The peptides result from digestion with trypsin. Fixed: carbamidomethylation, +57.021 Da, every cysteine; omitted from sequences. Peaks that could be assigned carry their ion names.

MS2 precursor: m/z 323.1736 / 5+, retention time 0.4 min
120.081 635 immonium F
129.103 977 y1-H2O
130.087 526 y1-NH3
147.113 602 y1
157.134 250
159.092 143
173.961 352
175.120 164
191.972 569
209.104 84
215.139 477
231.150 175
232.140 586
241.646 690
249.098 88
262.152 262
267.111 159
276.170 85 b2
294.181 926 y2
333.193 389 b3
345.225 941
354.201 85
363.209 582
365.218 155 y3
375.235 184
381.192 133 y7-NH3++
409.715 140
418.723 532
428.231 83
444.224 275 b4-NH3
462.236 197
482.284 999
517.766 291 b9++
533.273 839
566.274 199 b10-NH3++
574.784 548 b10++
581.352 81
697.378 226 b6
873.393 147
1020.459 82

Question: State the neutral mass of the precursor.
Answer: It is 1610.832 Da, since (m/z − 1.00728) × 5 gives that value.

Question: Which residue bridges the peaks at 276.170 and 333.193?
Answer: Spacing 57.023 -> glycine (G), residue mass 57.021.

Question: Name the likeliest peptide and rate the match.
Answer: KFGQVHHAENVAFK
Assignment confidence: 99%

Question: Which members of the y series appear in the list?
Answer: y1, y2 and y3.